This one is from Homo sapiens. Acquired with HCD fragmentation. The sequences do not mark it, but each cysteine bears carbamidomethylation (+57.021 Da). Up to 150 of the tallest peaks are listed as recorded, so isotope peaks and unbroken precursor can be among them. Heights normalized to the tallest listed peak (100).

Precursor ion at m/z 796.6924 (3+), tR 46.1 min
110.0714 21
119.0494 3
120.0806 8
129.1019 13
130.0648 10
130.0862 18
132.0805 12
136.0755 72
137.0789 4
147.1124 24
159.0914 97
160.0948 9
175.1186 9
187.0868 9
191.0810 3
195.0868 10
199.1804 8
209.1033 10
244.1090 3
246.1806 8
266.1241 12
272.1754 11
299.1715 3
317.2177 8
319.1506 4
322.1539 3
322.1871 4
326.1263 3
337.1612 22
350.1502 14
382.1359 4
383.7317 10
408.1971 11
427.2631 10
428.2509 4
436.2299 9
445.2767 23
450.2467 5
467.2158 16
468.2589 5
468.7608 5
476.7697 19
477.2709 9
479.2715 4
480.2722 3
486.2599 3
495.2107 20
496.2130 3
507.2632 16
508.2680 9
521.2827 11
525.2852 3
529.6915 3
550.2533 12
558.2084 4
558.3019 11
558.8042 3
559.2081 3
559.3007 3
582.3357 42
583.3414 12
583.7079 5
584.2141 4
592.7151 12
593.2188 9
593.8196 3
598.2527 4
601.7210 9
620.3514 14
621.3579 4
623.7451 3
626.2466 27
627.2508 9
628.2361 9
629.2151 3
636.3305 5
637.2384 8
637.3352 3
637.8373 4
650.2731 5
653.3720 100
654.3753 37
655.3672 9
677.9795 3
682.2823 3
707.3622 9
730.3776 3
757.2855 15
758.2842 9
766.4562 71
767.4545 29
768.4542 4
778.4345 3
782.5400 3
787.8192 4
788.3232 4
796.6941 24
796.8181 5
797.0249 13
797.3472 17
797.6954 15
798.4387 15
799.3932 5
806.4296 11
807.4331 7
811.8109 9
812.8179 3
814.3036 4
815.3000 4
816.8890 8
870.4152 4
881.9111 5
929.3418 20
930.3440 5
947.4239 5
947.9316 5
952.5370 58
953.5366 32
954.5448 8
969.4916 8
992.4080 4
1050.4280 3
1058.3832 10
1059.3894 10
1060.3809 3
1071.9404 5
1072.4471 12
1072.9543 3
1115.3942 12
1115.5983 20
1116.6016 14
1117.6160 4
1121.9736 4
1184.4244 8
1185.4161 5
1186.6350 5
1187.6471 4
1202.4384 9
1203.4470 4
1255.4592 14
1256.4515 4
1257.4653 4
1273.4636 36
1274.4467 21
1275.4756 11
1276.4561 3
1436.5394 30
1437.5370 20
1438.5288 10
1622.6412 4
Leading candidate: GGWGHMMGDEGSAYWIAHQAVK 99%
Mass error: -0.9 ppm; Matched intensity: 78%; Source protein: N-acetyl-D-glucosamine kinase (NAGK, Q9UJ70); Protein's organism: Homo sapiens
Labelled peaks:
653.3720	y6
159.0914	imm. W
136.0755	imm. Y
766.4562	y7
952.5370	y8
582.3357	y5
654.3753	y6 iso1
1273.4636	b13
953.5366	y8 iso1
1436.5394	b14
767.4545	y7 iso1
626.2466	b6
147.1124	y1
796.6941	prec+++
445.2767	y4
337.1612	internal-AHQ
110.0714	imm. H
1437.5370	b14 iso1
495.2107	b5
1115.5983	y9
929.3418	b9
476.7697	y8++
130.0862	y1-NH3
467.2158	a5
757.2855	b7
350.1502	internal-YW
1116.6016	y9 iso1
1255.4592	b13-H2O
129.1019	y1-H2O
797.0249	prec+++ iso1
266.1241	internal-HQ
1072.4471	b20++ iso1
592.7151	b12-H2O++
583.3414	y5 iso1
1115.3942	b11
408.1971	internal-AHQA
558.3019	y9++
383.7317	y7++
209.1033	internal-AH
427.2631	y4-H2O
1059.3894	b10 iso1
1438.5288	b14 iso2
1058.3832	b10
195.0868	internal-GH
160.0948	imm. W iso1
1202.4384	b12
627.2508	b6 iso1
436.2299	internal-HQAV
477.2709	y8++ iso1
811.8109	b15++
758.2842	b7 iso1
601.7210	b12++
593.2188	b12-H2O++ iso1
508.2680	internal-WIAH
628.2361	b13-H2O++
246.1806	y2
317.2177	y3
1184.4244	b12-H2O
954.5448	y8 iso2
637.2384	b13++
1071.9404	b20++
881.9111	y16++
930.3440	b9 iso1
947.4239	y17++
450.2467	internal-IAHQ
468.7608	y8-NH3++ iso1
1186.6350	y10
947.9316	y17++ iso1
468.2589	y8-NH3++
1203.4470	b12 iso1
1256.4515	b13-H2O iso1
1187.6471	y10 iso1
137.0789	imm. Y iso1
768.4542	y7 iso2
1257.4653	b13-H2O iso2
428.2509	y4-NH3
598.2527	a6
814.3036	b8
558.2084	b11++
322.1871	internal-IAH
326.1263	internal-GHM
322.1539	internal-YW-CO
730.3776	y13++
496.2130	b5 iso1
1072.9543	b20++ iso2
559.3007	y9++ iso2
529.6915	b10++
558.8042	y9++ iso1
299.1715	internal-QAV
244.1090	internal-GW
593.8196	y10++